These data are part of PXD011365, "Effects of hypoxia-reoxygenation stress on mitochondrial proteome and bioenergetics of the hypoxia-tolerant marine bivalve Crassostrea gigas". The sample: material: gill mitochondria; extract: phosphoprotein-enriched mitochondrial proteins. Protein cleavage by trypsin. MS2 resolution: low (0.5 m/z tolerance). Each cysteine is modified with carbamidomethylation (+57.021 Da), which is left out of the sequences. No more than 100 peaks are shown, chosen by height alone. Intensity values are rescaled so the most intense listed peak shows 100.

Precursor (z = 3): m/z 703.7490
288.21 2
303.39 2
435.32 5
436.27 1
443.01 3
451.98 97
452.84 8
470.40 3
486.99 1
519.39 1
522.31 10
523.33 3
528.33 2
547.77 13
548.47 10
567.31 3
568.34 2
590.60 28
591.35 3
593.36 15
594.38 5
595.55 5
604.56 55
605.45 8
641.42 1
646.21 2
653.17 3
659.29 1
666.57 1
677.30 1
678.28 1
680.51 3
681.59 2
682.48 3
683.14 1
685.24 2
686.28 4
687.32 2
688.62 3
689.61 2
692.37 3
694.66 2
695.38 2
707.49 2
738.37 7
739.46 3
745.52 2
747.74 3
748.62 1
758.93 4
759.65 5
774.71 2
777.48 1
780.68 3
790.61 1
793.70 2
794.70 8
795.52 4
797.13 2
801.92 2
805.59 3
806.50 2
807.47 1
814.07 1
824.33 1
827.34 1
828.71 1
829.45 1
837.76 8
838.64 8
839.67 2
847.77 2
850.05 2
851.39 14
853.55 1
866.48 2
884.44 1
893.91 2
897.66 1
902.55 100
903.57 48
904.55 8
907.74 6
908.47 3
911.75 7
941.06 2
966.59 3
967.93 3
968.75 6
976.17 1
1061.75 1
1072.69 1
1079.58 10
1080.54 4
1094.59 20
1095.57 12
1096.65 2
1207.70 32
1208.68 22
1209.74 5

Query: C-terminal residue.
Arginine, R.

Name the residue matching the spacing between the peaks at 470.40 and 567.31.
Delta = 96.91; match: proline (P) (residue mass 97.05).

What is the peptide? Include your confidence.
IDLKPILDEGIPVLASFLR
How sure: almost certain

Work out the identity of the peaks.
435.32 y(3), 436.27 y(3) M+1, 451.98 y(8)++, 470.40 b(4), 522.31 y(4), 523.33 y(4) M+1, 547.77 b(10)++, 567.31 b(5), 593.36 y(5), 594.38 y(5) M+1, 604.56 b(11)++, 680.51 b(6), 758.93 b(14)++, 794.70 b(15)++, 805.59 y(7), 837.76 b(16)++, 902.55 y(8), 903.57 y(8) M+1, 908.47 b(8), 911.75 b(17)++, 1094.59 b(10), 1095.57 b(10) M+1, 1207.70 b(11), 1208.68 b(11) M+1

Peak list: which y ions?
y3, y4, y5, y7 and y8.

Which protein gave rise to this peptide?
Cullin-associated NEDD8-dissociated protein 1 (CGI_10008933, K1PK85), residues 635 to 653; the same sequence is also encoded elsewhere (other genes: 1).

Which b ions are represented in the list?
b4, b5, b6, b8, b10, b11, b14, b15, b16 and b17.

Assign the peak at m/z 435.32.
m/z 435.32 is assigned as y(3), that is, the last 3 residues (FLR), charge 1+.